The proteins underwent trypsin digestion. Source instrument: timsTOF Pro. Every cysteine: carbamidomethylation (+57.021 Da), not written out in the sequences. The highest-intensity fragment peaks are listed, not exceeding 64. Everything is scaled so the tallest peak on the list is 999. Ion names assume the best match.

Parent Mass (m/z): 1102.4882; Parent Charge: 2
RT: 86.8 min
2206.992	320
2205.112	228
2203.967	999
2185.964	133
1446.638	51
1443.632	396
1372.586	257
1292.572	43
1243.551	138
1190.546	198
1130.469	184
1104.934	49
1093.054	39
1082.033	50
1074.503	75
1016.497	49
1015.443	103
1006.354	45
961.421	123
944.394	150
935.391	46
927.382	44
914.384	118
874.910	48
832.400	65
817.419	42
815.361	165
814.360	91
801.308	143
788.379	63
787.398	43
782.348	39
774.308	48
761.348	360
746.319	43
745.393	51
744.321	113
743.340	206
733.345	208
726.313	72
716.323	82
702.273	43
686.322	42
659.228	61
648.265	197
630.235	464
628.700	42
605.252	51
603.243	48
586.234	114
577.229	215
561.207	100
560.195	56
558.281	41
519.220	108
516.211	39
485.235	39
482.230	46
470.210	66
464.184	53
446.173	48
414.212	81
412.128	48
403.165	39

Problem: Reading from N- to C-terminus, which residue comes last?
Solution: K, lysine.

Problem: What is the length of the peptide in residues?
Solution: Its length is 19 residues.

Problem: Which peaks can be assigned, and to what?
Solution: 470.210 -> y3, 801.308 -> y6, 914.384 -> y7, 1015.443 -> y8, 1130.469 -> y9, 1243.551 -> y10, 1372.586 -> y11, 1443.632 -> y12, 577.229 -> b5, 648.265 -> b6, 761.348 -> b7, 832.400 -> b8, 961.421 -> b9, 1074.503 -> b10, 560.195 -> b5-NH3, 743.340 -> b7-H2O, 744.321 -> b7-NH3, 814.360 -> b8-H2O, 815.361 -> b8-NH3, 944.394 -> b9-NH3, 2203.967 -> precursor

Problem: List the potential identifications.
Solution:
1. EAFDNAIAELDTLSEDCYK [99%]

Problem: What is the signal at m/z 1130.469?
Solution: m/z 1130.469 = y9; the last 9 residues (DTLSEDCYK), charge 1+.